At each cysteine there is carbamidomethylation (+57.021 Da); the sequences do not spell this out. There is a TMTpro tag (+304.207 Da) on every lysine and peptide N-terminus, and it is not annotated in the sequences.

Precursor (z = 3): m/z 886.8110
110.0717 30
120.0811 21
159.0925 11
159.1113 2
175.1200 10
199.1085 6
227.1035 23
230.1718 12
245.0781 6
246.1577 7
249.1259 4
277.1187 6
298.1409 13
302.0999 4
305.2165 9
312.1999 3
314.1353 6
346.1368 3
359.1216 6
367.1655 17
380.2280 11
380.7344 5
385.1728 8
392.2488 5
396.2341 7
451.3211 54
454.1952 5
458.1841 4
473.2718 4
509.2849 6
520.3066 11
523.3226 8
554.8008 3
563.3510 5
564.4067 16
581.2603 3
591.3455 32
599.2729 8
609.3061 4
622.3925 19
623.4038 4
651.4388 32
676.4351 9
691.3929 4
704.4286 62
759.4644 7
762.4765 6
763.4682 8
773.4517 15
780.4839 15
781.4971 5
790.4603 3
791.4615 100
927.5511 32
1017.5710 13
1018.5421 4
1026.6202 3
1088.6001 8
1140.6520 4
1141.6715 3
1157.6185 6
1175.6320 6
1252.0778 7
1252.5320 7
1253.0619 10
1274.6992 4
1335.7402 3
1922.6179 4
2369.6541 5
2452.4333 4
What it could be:
  SQALSPEASVDEGGVFESLK: 0.99
Molecular formula: C104[13C]14H190N24[15N]4O40; Theoretical neutral mass: 2657.4045 Da; Intensity explained: 68%; Backbone bonds with an ion: 14 of 19; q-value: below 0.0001; Species: Mus musculus; Precursor neutral mass: 2657.411 Da; Order not shown by the fragments: P6-A8, D11-G14
Identified fragments: 120.0811 -> F immonium | 199.1085 -> int. PE-CO | 227.1035 -> int. PE | 245.0781 -> int. DE | 249.1259 -> int. FE-CO | 277.1187 -> int. FE | 298.1409 -> int. PEA | 302.0999 -> int. DEG | 305.2165 -> tag ion | 314.1353 -> int. SPE | 359.1216 -> int. DEGG | 385.1728 -> int. SPEA | 392.2488 -> b1+ | 451.3211 -> y1+ | 520.3066 -> b2+ | 563.3510 -> a3+ | 564.4067 -> y2+ | 591.3455 -> b3+ | 599.2729 -> int. PEASVD | 651.4388 -> y3+ | 676.4351 -> a4+ | 704.4286 -> b4+ | 762.4765 -> y4-H2O+ | 763.4682 -> a5+ | 773.4517 -> b5-H2O+ | 780.4839 -> y4+ | 791.4615 -> b5+ | 927.5511 -> y5+ | 1026.6202 -> y6+ | 1088.6001 -> b8+ | 1157.6185 -> b9-H2O+ | 1175.6320 -> b9+ | 1274.6992 -> b10+

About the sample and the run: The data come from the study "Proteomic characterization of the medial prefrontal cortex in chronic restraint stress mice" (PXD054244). Source species: Mus musculus. Recorded for this sample: material: medial prefrontal cortex. Digest: trypsin. For these measurements the instrument was Orbitrap Fusion Lumos.